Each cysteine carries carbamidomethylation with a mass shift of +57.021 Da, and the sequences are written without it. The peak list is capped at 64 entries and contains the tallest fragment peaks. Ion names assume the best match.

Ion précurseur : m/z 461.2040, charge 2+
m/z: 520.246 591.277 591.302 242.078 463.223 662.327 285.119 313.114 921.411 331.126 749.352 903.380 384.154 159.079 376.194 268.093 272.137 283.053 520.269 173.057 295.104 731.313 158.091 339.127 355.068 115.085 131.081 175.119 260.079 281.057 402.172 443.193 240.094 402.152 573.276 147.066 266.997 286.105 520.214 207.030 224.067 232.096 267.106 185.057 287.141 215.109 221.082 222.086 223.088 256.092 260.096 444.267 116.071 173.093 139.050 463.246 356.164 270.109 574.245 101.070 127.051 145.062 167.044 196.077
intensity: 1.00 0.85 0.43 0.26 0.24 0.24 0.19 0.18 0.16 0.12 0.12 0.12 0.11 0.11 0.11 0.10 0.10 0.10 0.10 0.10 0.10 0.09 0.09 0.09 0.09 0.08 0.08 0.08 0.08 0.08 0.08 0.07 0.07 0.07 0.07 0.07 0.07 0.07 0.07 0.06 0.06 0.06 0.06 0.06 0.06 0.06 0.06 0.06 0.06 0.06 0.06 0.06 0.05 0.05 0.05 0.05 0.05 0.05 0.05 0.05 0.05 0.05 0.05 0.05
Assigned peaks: 175.12 = y1 +R | 376.19 = y4 +SGG | 463.22 = y5 +S | 520.25 = y6 +G | 591.28 = y7 +A | 662.33 = y8 +A | 749.35 = y9 +S | 173.06 = b2 +GD | 260.10 = b3 +S | 331.13 = b4 +A | 402.17 = b5 +A | 158.09 = y1-NH3 | 215.11 = y2-NH3 | 272.14 = y3-NH3 | 573.28 = y7-H2O | 574.25 = y7-NH3 | 287.14 = y7-H2O²⁺ | 242.08 = b3-H2O | 313.11 = b4-H2O | 384.15 = b5-H2O | 145.06 = a2 | 232.10 = a3 | 921.41 = p | 131.08 = internal SA-CO | 159.08 = internal SA
Call: GDSAAGSSGGR
P(correct): 0.99
PTMs: none
Formula: C33H56N14O17
Calculated mass: 920.3948 Da
Mass error: -1.5 ppm
Bonds covered: 7 of 10
Precursor neutral mass: 920.393 Da

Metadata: The sample: organism: Mycobacterium bovis BCG; medium: Sauton medium; extract: SDS-PAGE gel band, in-gel trypsin digest. Digestion protease: trypsin. Source instrument: TripleTOF 5600.